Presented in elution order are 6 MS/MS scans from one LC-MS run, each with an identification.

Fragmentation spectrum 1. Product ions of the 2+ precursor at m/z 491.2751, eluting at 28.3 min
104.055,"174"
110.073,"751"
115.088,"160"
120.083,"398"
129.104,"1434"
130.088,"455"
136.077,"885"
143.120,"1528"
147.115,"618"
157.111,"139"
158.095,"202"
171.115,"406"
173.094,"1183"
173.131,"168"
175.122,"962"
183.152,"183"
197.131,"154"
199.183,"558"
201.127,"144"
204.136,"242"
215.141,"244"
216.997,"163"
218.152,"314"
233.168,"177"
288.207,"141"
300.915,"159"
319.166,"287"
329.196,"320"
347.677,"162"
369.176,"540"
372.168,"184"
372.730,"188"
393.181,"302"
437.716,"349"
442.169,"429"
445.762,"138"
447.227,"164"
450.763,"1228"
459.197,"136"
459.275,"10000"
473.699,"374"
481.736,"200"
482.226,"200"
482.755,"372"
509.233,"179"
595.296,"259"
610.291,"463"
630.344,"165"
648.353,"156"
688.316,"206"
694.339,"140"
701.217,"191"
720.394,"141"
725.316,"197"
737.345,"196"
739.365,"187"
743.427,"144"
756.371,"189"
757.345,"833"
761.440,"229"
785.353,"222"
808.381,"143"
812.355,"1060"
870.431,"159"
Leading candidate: RLYNM[+15.9949]IR, 90%
Mass error: +13.3 ppm
Explained intensity: 9%
Explained peaks: 104.055 Imm-M; 136.077 Imm-Y; 158.095 y1-NH3; 175.122 y1; 288.207 y2; 347.677 b5++; 482.755 parent-NH3++; 694.339 b5

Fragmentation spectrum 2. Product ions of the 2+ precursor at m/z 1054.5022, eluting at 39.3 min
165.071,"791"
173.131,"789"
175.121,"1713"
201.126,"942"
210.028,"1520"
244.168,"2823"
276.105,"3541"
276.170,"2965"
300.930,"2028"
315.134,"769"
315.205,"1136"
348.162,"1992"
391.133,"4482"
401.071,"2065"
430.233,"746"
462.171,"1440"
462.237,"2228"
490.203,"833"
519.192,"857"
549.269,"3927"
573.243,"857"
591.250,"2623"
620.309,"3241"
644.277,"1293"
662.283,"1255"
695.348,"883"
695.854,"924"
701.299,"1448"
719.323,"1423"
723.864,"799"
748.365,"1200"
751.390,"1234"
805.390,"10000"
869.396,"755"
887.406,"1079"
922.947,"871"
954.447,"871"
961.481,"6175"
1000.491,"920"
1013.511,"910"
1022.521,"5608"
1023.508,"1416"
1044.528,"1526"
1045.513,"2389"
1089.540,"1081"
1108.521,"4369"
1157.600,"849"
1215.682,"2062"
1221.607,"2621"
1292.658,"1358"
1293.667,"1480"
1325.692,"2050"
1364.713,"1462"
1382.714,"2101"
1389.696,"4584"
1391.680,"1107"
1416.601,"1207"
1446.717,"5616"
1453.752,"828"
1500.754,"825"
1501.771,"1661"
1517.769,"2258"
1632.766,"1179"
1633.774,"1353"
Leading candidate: TVM[+15.9949]QDAGPALM[+15.9949]GVGQASGETR, 99%
Mass error: +10.6 ppm
Explained intensity: 73%
Explained peaks: 173.131 a2; 175.121 y1; 201.126 b2; 276.105 internal M[+15.9949]Q; 276.170 y2; 315.134 internal QDA; 348.162 b3; 391.133 internal M[+15.9949]QD; 462.171 internal M[+15.9949]QDA; 462.237 y4; 490.203 internal VM[+15.9949]QD; 549.269 y5; 573.243 b5-H2O; 591.250 b5; 620.309 y6; 644.277 b6-H2O; 662.283 b6; 695.348 y14++; 695.854 y14++ 13C; 701.299 b7-H2O; 723.864 y15++; 748.365 y7; 805.390 y8; 869.396 b9-H2O; 887.406 b9; 954.447 y19++; 961.481 y10; 1000.491 b10; 1045.513 parent-H2O++; 1108.521 y11; 1157.600 y12-CH4SO; 1221.607 y12; 1292.658 y13; 1293.667 y13 13C; 1325.692 y14-CH4SO; 1382.714 y15-CH4SO; 1389.696 y14; 1446.717 y15; 1453.752 y16-CH4SO; 1517.769 y16; 1632.766 y17; 1633.774 y17 13C

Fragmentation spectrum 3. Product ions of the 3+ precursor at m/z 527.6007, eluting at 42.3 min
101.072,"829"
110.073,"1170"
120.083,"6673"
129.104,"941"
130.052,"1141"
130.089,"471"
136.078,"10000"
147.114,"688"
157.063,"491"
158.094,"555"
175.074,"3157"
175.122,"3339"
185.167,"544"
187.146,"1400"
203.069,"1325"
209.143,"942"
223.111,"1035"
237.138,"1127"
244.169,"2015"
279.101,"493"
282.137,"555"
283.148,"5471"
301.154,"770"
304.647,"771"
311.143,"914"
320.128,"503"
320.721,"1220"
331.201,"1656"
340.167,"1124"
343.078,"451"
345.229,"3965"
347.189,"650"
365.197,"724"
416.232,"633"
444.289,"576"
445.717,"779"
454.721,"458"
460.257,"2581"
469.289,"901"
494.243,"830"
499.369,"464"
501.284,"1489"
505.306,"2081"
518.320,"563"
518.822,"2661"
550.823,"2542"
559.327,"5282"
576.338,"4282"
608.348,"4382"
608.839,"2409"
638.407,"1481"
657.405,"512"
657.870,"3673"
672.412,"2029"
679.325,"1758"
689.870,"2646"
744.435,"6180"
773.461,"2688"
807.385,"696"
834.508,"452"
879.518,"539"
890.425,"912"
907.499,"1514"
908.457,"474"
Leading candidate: DSYDVM[+15.9949]VDRVPIR, 90%
Mass error: +8.7 ppm
Explained intensity: 29%
Organism: Leuconostoc gelidum
Explained peaks: 136.078 Imm-Y; 158.094 y1-NH3; 175.074 a2; 175.122 y1; 203.069 b2; 320.721 y5++; 469.289 y8-CH4SO++; 501.284 y8++; 518.822 y9-CH4SO++; 550.823 y9++; 657.870 y11-CH4SO++; 689.870 y11++
Probable second peptide in the scan: FYSNVLSPK, 2+, precursor 527.79. Ions: 147.114 y1; 244.169 y2; 311.143 b2; 331.201 y3; 444.289 y4; 657.405 y6; 744.435 y7; 907.499 y8; 908.457 b8

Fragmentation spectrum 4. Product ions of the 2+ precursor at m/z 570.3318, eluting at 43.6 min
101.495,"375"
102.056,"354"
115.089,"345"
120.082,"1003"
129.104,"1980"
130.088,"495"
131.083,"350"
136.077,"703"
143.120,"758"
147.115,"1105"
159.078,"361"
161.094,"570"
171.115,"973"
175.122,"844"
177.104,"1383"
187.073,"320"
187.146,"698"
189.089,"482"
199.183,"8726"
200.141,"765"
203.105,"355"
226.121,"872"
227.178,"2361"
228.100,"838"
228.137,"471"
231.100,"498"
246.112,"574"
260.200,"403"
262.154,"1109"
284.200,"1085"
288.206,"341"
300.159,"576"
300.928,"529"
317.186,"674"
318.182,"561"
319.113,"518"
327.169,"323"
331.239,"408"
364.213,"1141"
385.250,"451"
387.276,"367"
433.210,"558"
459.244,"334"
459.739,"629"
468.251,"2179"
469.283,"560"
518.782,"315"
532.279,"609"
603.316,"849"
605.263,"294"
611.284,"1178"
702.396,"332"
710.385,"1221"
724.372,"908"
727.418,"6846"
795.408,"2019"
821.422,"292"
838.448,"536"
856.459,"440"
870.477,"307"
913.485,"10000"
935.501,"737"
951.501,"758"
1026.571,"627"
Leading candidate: LIGEPNEVLR, 99%
Mass error: +12.6 ppm
Explained intensity: 54%
Organism: Leuconostoc gelidum
Explained peaks: 102.056 Imm-E; 143.120 internal IG-CO; 159.078 internal GE-CO; 171.115 internal IG; 175.122 y1; 187.073 internal GE; 199.183 a2; 227.178 b2; 284.200 b3; 288.206 y2; 300.159 internal IGE; 364.213 y6++; 387.276 y3; 710.385 y6-NH3; 727.418 y6; 838.448 y7-H2O; 856.459 y7; 913.485 y8; 1026.571 y9
Probable second peptide in the scan: TSGVAISFDSR, 2+, precursor 570.30. Ions: 189.089 b2; 246.112 b3; 262.154 y2; 611.284 y5; 724.372 y6; 795.408 y7; 951.501 y9

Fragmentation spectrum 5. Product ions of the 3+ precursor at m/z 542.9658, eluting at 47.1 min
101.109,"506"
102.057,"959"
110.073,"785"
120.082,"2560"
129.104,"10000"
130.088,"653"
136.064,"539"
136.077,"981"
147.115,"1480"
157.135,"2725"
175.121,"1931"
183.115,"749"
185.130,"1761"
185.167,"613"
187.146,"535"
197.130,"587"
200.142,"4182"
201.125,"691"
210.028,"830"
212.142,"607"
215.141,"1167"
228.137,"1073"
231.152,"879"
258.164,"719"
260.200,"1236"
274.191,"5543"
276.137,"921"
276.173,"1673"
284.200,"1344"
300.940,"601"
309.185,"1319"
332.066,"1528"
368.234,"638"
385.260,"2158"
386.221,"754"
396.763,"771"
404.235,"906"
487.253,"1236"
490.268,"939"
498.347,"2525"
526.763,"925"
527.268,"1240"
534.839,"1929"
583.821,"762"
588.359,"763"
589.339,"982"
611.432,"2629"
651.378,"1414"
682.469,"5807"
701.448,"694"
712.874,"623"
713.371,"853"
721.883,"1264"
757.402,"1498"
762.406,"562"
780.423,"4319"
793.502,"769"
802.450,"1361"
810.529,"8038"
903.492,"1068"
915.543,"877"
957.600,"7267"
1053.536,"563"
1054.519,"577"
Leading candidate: LAEFNHLNVVTDVR, 99%
Mass error: +14.1 ppm
Explained intensity: 23%
Explained peaks: 102.057 Imm-E; 110.073 Imm-H; 120.082 Imm-F; 157.135 a2; 175.121 y1; 185.130 b2; 274.191 y2; 490.268 y4; 583.821 y10++; 589.339 y5; 712.874 y12-H2O++; 713.371 y12-NH3++; 721.883 y12++; 757.402 y13++; 802.450 y7; 915.543 y8
Probable second peptide in the scan: KFQAILPLR, 2+, precursor 543.35. Ions: 276.173 b2; 385.260 y3; 404.235 b3; 498.347 y4; 588.359 b5; 611.432 y5; 682.469 y6; 810.529 y7; 957.600 y8

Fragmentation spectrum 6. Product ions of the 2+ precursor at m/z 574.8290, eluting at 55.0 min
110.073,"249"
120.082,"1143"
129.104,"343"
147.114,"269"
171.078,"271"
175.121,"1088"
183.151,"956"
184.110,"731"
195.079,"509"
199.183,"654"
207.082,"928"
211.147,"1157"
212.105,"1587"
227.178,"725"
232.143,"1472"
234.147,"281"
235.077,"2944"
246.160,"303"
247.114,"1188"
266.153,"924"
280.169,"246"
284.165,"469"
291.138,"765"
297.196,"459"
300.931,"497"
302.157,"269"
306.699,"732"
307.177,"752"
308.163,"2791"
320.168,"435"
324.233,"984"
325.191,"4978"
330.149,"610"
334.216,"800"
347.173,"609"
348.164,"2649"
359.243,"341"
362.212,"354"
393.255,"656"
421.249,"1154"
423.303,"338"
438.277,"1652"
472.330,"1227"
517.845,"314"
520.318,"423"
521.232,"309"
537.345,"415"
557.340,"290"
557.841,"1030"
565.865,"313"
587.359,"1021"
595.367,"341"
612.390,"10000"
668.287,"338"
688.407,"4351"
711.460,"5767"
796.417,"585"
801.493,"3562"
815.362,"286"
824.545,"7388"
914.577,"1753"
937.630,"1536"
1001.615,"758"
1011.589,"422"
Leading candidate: M[+15.9949]SLITDIIAR, 99%
Mass error: +14.2 ppm
Explained intensity: 27%
Explained peaks: 171.078 b2-CH4SO; 175.121 y1; 207.082 a2; 235.077 b2; 246.160 y2; 284.165 b3-CH4SO; 320.168 a3; 330.149 b3-H2O; 348.164 b3; 359.243 y3; 472.330 y4; 587.359 y5; 688.407 y6; 801.493 y7; 914.577 y8; 1001.615 y9
Probable second peptide in the scan: NPIIVPILNR, 2+, precursor 574.87. Ions: 212.105 b2; 325.191 b3; 438.277 b4; 537.345 b5; 612.390 y5; 711.460 y6; 824.545 y7; 937.630 y8

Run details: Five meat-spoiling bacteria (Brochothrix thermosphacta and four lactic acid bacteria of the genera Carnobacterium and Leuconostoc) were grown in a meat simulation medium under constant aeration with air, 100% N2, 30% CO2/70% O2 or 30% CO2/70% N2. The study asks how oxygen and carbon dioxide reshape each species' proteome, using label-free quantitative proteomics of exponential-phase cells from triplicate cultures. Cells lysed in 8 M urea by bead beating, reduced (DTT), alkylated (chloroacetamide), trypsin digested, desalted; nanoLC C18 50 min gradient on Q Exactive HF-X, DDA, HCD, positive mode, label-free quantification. Recorded for this sample: material: bacterial cells; medium: meat simulation medium; time: exponential growth phase. Proteins were cut into peptides with trypsin. The fragmentation method was HCD, and the measurements were made on Q Exactive HF-X.